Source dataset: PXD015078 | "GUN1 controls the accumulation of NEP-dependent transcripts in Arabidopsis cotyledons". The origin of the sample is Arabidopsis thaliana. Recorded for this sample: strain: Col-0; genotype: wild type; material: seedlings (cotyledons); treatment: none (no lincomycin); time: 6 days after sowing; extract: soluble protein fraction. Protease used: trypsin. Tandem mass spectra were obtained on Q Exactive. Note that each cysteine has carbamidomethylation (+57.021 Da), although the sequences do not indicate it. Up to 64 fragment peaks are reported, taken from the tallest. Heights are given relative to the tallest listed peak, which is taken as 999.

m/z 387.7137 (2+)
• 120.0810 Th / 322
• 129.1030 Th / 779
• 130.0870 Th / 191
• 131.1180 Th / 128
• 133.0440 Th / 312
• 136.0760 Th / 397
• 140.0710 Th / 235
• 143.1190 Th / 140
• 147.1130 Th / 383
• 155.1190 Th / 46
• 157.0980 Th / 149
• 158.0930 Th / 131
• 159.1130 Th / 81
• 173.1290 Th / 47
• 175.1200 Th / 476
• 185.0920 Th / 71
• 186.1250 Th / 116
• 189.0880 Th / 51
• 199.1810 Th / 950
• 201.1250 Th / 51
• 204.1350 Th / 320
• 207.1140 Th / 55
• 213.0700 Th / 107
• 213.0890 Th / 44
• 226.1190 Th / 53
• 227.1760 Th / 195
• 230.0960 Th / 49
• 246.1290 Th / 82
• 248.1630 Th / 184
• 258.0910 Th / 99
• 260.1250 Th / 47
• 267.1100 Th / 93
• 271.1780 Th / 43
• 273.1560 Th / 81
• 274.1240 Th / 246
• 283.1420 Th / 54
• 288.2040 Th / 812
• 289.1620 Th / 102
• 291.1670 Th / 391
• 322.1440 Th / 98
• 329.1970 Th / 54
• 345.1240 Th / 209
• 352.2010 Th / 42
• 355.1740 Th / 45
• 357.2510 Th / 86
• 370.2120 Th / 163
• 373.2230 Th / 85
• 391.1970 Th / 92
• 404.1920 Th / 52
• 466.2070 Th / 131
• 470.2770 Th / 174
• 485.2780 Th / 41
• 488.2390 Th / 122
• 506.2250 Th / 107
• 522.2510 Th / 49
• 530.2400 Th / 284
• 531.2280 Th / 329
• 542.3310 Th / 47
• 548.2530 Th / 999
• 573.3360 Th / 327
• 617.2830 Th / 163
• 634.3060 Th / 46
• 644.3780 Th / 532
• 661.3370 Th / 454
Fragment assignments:
147.1130,y1 +K
204.1350,y2 +G
291.1670,y3 +S
548.2530,y5 +CP
661.3370,y6 +L
227.1760,b2 +IL
129.1030,y1-18
130.0870,y1-17
186.1250,y2-18
273.1560,y3-18
370.2120,y4-18
530.2400,y5-18
531.2280,y5-17
199.1810,a2
345.1240,CPS internal
133.0440,immonium C(cam)
Peptide call: ILCPSGK
Estimated probability: 95%
Alternatives: nothing close
Mods: only the fixed ones; Molecular formula: C33H59N9O10S; Monoisotopic mass: 773.4106 Da; Backbone bonds with an ion: 5 of 6; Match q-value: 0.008; Measured neutral mass: 773.413 Da; Stretches of unproven order: C3-P4